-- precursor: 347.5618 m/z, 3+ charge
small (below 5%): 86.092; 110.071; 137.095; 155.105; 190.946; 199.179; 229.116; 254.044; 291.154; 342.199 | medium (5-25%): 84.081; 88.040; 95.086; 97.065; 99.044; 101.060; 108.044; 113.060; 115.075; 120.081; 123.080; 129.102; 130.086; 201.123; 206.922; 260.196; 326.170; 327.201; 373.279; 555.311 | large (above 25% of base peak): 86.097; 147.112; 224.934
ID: KTPLDILLK
Confidence in the match: almost certain, 99%
Also possible: nothing close
Modified residues: none
Formula: C49H89N11O13
Theoretical neutral mass: 1039.6641 Da
Precursor error: -0.5 ppm
Explained intensity: 59%
From protein: Pentafunctional AROM polypeptide (ARO1, P08566)
Residues: 350-358
Observed mass: 1039.664 Da
Order not shown by the fragments: K1-P3, L4-D5
Marked peaks: imm(K-NH3) at 84.081, imm(L/I) at 86.097, imm(D) at 88.040, y1-H2O+ at 129.102, y1-NH3+ at 130.086, y1+ at 147.112, int LD-CO at 201.123, int LD at 229.116, y2+ at 260.196, int PLD at 326.170, b3+ at 327.201, int LDI at 342.199, y3+ at 373.279, b5+ at 555.311

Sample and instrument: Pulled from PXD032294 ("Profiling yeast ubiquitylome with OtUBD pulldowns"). The sample derives from Saccharomyces cerevisiae. The sample: material: whole cell lysate, affinity pulldown eluate; medium: YPD; time: mid-exponential phase. The peptides result from digestion with trypsin. The data come from Q Exactive.